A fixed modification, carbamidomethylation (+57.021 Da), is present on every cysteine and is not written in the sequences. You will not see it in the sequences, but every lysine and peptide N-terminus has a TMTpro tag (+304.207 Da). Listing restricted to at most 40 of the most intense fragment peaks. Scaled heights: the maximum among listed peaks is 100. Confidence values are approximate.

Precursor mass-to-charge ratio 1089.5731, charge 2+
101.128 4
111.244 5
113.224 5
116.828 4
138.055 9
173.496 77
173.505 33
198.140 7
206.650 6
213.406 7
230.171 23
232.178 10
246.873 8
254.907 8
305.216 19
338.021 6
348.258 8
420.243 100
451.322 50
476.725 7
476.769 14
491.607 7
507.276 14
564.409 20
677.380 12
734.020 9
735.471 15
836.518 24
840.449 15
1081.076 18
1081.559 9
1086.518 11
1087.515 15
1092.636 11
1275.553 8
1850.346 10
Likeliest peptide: N[Deamidated]SVAYMDQQTGNLK
Confidence in the match: almost certain, 99%
Modified residues: deamidation on N1
Formula: C81[13C]14H154N20[15N]4O31S
Theoretical neutral mass: 2177.1284 Da
Mass error: +1.5 ppm
Intensity explained: 48%
Bonds covered: 9 of 13
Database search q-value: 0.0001
Neutral mass: 2177.132 Da
Residues the ladder does not order: V3-A4, M6-D7, G11-N12
Annotated peaks: y1 +K 451.322; y2 +L 564.409; y4 +GN 735.471; y5 +T 836.518; y7 +QQ 1092.636; b1 +N[Deamidated] 420.243; b2 +S 507.276; b4 +VA 677.380; b5 +Y 840.449; b7 +MD 1086.518; cleaved tag 305.216

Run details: Species: Mus musculus. Proteins were digested with trypsin. Instrument: Orbitrap Fusion (fragmentation by HCD).